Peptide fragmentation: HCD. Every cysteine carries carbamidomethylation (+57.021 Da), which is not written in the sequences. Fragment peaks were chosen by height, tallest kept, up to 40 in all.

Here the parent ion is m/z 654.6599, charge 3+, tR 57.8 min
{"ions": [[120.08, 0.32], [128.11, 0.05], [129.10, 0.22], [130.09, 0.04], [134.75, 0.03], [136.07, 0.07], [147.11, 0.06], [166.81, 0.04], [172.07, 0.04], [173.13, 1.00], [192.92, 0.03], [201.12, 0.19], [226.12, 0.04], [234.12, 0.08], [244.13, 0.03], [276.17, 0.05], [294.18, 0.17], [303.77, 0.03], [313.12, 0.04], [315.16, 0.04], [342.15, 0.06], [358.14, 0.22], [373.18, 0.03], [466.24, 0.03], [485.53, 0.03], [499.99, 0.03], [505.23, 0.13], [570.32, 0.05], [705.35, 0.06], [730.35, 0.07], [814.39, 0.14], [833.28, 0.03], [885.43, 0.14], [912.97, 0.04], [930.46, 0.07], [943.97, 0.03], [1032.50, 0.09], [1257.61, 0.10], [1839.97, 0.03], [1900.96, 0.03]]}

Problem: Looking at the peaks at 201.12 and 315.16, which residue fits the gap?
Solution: The two peaks differ by 114.04; this matches asparagine (N), residue mass 114.04.

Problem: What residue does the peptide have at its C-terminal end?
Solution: K, lysine.

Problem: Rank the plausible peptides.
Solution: SINFKDPQFAEDYIFK
Probability: 99%
Also possible: none

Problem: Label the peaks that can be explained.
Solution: 173.13 a2; 120.08 F immonium; 129.10 y1-H2O; 201.12 b2; 294.18 y2; 814.39 y6; 885.43 y7; 505.23 internal NFKD; 1257.61 y10; 1032.50 y8; 136.07 Y immonium; 930.46 b8; 147.11 y1; 705.35 b6; 570.32 y4; 276.17 y2-H2O; 226.12 internal PQ; 130.09 y1-NH3; 315.16 b3; 244.13 internal KD; 373.18 internal PQF